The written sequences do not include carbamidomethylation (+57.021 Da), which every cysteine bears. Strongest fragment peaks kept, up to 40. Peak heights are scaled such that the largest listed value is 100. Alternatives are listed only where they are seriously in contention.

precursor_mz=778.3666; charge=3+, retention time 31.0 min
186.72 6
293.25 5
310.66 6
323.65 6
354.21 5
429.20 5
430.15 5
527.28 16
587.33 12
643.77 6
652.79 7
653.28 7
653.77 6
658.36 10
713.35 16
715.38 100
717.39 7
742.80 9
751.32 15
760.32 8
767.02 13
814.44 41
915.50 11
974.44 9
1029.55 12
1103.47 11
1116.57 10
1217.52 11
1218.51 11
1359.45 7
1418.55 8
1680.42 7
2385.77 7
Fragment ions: 587.33: y5, 658.36: y6, 715.38: y7, 814.44: y8, 915.50: y9, 1029.55: y10, 1116.57: y11, 527.28: b4, 713.35: b5, 974.44: b7, 1103.47: b8, 1217.52: b9, 652.79: b10²⁺, 760.32: b12²⁺, 643.77: b10-H2O²⁺, 751.32: b12-H2O²⁺, 1218.51: b9 M+1
Candidates:
1. RPCIWTCENSNTVGANVQAR (prob. 0.99)
Error: -0.9 ppm
Intensity explained: 74%
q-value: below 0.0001
Taxon: Caenorhabditis elegans
Precursor neutral mass: 2332.078 Da
Order taken from the database: R1-I4, T6-C7, N16-R20

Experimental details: Species: Caenorhabditis elegans. Recorded for this sample: material: embryos; treatment: heat stress (26 °C); extract: GFP-Trap immunoprecipitation. Enzyme: trypsin. Mass spectrometer: Orbitrap Exploris 480. Fragmentation method: HCD.